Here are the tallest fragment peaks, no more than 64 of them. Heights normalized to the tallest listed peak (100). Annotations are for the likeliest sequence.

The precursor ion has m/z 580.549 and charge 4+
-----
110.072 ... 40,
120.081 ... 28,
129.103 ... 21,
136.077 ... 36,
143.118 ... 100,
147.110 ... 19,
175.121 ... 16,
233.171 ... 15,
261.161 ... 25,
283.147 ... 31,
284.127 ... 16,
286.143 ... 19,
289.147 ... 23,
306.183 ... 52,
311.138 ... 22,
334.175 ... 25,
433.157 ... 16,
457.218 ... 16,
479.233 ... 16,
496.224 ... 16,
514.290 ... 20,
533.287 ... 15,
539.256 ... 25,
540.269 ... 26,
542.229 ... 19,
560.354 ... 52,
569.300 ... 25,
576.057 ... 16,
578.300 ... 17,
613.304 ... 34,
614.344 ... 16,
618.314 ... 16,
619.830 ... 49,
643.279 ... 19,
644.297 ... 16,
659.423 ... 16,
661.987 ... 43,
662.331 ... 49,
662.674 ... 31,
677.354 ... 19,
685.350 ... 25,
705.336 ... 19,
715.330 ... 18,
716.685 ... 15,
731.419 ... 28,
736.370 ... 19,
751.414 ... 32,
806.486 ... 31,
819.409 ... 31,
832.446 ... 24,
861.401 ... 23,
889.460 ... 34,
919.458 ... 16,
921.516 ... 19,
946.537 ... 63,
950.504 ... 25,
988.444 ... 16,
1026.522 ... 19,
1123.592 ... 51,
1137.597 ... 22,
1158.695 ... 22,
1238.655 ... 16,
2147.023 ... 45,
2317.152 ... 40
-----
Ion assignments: immonium H at 110.072, immonium F at 120.081, y1 at 175.121, internal-FVS at 334.175, internal-TDTD at 433.157, b4 at 479.233, y5 at 560.354, y10^2 at 569.300, precursor-18^4 at 576.057, b5 at 578.300, y11^2 at 619.830, y6 at 659.423, b6-17 at 662.331, y12^2 at 685.350, b7 at 736.370, y7 at 806.486, b8-18 at 819.409, y8 at 921.516, b9 at 950.504, y10 at 1137.597, y11 at 1238.655
Assignment: NLHNVTGTLMTDTDFVSAVKR
Est. probability: 0.99
Elemental formula: C99H163N29O33S
Intensity explained: 32%
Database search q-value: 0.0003
Stretches of unproven order: N1-N4, T6-G7, T8-L9, D12-T13, S17-K20

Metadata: This sample is of Sus scrofa domesticus origin. Experimental condition: material: spermatozoa. Peptides were produced with trypsin as the protease. Acquisition was done on TripleTOF 5600.